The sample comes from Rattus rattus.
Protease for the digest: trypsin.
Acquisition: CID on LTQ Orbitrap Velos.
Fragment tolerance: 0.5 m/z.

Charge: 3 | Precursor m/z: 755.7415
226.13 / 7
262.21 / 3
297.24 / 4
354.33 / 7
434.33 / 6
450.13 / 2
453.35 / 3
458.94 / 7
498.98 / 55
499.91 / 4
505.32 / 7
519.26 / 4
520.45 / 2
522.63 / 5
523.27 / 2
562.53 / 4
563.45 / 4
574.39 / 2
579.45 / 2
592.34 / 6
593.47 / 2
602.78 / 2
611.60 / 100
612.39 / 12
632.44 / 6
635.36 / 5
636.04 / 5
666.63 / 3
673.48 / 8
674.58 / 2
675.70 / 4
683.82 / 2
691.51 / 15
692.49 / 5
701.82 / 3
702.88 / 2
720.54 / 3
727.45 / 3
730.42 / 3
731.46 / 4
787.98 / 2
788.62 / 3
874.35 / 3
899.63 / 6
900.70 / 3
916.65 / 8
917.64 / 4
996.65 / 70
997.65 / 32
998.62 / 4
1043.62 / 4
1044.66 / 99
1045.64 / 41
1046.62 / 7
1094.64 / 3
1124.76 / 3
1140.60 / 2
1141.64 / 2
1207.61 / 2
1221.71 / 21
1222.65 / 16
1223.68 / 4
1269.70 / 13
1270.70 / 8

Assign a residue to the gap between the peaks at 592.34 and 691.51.
They sit 99.17 apart, and that matches valine (V) (residue mass 99.07).

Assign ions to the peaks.
262.21,y2
434.33,b1
498.98,y9^2
505.32,b2
519.26,y4
520.45,y4 isotope
574.39,b3-H2O
592.34,b3
593.47,b3 isotope
611.60,y11^2
632.44,y5
673.48,b4-H2O
674.58,b4-H2O isotope
691.51,b4
692.49,b4 isotope
720.54,a5
731.46,y6
787.98,y15^2
899.63,y8
900.70,y8 isotope
996.65,y9
997.65,y9 isotope
1044.66,b8
1045.64,b8 isotope
1221.71,y11
1222.65,y11 isotope
1269.70,b10
1270.70,b10 isotope

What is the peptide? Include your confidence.
[+304.2054]-EASVGPAQPQPPAVIQESR (0.99)

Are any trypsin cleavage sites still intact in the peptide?
Zero missed sites.

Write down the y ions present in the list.
y2, y4, y5, y6, y8, y9, y11 and y15.